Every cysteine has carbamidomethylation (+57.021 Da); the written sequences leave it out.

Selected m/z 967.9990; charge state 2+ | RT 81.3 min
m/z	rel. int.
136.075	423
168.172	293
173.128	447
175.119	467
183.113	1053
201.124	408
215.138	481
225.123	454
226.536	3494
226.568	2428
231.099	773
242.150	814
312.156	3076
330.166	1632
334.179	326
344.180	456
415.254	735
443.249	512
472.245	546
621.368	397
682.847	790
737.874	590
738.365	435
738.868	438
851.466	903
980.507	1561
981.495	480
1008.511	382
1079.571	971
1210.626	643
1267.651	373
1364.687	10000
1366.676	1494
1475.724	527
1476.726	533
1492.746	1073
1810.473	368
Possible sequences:
#1 VTEIQPGMVETEFSIVR (confidence 99%)
Chemical formula: C85H139N21O28S
Error: +0.8 ppm
From protein: NAD-binding protein (FOMPIDRAFT_158881, S8ELN7)
Position in protein: 223-239
Neutral mass: 1933.983 Da
Fragment ions: 173.13 a2, 175.12 y1, 183.11 b2-H2O, 201.12 b2, 231.10 internal-TE, 242.15 internal-IQ, 312.16 b3-H2O, 330.17 b3, 344.18 internal-TEI, 415.25 a4, 443.25 b4, 621.37 y5, 682.85 y12^2, 737.87 y13-H2O^2, 738.37 y13-NH3^2, 738.87 y13-NH3^2 M+1, 851.47 y7, 980.51 y8, 1079.57 y9, 1210.63 y10, 1267.65 y11, 1364.69 y12, 1475.72 y13-NH3, 1476.73 y13-NH3 M+1, 1492.75 y13

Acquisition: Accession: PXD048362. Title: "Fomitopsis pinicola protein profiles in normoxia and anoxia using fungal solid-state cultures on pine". Organism(s): Fomitopsis pinicola. The peptides come from proteins digested with trypsin. Data were collected on Orbitrap Exploris 480.